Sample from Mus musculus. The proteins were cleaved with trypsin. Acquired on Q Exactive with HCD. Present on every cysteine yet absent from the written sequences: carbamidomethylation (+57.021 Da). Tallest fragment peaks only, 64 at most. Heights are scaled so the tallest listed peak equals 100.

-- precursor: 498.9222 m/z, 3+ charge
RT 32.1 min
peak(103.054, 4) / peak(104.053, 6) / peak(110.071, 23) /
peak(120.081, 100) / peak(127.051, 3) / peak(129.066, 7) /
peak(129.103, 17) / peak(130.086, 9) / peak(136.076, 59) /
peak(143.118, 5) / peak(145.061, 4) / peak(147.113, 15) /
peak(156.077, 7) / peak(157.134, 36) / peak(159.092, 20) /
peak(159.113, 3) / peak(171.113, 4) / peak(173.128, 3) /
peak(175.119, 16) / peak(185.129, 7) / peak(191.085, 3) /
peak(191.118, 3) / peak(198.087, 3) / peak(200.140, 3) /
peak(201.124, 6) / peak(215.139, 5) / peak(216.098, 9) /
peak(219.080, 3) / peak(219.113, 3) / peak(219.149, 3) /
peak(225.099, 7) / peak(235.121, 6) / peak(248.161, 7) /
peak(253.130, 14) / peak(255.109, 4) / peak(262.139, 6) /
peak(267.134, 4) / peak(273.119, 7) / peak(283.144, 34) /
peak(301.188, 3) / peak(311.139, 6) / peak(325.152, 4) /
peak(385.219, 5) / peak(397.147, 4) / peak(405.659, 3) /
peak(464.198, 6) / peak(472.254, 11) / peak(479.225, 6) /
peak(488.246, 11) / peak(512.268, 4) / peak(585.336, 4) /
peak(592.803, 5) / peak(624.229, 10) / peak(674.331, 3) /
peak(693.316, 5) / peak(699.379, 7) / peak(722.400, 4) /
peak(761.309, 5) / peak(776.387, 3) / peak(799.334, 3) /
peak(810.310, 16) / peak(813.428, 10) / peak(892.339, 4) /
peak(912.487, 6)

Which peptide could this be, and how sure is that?
FYGSQVNNISHTK
Posterior probability: 99%

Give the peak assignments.
120.081 imm(F) | 136.076 imm(Y) | 283.144 a2 | 110.071 imm(H) | 129.103 y1-H2O | 147.113 y1 | 472.254 y4 | 813.428 y7 | 130.086 y1-NH3 | 216.098 int SQ | 273.119 int GSQ | 699.379 y6 | 225.099 int SH | 248.161 y2 | 912.487 y8 | 201.124 int IS | 311.139 b2 | 592.803 y11(2+) | 385.219 y3 | 255.109 int GSQ-H2O | 585.336 y5 | 145.061 int GS | 512.268 y9-NH3(2+) | 198.087 int SQ-H2O | 674.331 y12(2+) | 173.128 int IS-CO | 127.051 int GS-H2O

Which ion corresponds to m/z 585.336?
m/z 585.336: y5, the last 5 residues (ISHTK), charge 1+.

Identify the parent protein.
Actin nucleation-promoting factor WASL (Wasl, Q91YD9), residues 171 to 183.

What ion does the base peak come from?
That's imm(F) at m/z 120.081, in other words the immonium ion of phenylalanine.